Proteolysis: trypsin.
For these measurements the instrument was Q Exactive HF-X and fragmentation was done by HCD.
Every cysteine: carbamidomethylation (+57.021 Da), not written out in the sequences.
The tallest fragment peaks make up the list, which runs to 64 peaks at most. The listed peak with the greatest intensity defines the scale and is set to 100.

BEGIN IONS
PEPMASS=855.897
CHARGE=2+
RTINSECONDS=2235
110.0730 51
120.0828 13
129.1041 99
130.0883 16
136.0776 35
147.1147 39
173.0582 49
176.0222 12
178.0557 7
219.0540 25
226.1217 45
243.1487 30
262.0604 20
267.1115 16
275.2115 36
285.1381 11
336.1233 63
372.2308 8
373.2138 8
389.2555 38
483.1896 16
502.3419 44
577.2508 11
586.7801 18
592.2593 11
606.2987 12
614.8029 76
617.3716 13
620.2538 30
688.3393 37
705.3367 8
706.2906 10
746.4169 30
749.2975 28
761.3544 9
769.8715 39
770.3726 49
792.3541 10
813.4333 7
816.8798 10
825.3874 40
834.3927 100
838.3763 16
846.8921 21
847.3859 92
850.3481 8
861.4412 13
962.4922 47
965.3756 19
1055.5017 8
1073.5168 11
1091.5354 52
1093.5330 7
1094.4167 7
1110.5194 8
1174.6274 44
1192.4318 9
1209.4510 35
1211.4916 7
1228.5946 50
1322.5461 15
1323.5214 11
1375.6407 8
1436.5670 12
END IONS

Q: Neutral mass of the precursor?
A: Using (m/z − 1.00728) × 2, the mass is 1709.779 Da.

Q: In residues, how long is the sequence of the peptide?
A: 13 residues long.

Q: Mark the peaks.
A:
| m/z | ion |
|---|---|
| 147.11 | y1 +K |
| 275.21 | y2 +K |
| 389.26 | y3 +N |
| 502.34 | y4 +I |
| 617.37 | y5 +D |
| 746.42 | y6 +E |
| 861.44 | y7 +D |
| 962.49 | y8 +T |
| 1091.54 | y9 +E |
| 1228.59 | y10 +H |
| 614.80 | y10 2+ |
| 688.34 | y11 2+ +F |
| 769.87 | y12 2+ +Y |
| 173.06 | b1 +[Carbamyl]-E |
| 336.12 | b2 +Y |
| 483.19 | b3 +F |
| 620.25 | b4 +H |
| 749.30 | b5 +E |
| 850.35 | b6 +T |
| 965.38 | b7 +D |
| 1094.42 | b8 +E |
| 1209.45 | b9 +D |
| 1322.55 | b10 +I |
| 1436.57 | b11 +N |
| 129.10 | y1-H2O |
| 130.09 | y1-NH3 |
| 372.23 | y3-NH3 |
| 1073.52 | y9-H2O |
| 761.35 | y12-NH3 2+ |
| 592.26 | a4 |
| 846.89 | p-H2O 2+ |
| 847.39 | p-NH3 2+ |
| 243.15 | internal NK |
| 267.11 | internal HE |
| 285.14 | internal FH |
| 577.25 | internal YFHE |
| 110.07 | imm(H) |
| 120.08 | imm(F) |
| 136.08 | imm(Y) |
| 770.37 | y12 2+ isotope |

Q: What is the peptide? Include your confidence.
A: [Carbamyl]-EYFHETDEDINKK
Est. probability: 0.90

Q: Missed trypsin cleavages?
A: The number of missed sites is 1: after K12.

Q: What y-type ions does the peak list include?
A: y1, y2, y3, y4, y5, y6, y7, y8, y9, y10, y11 and y12.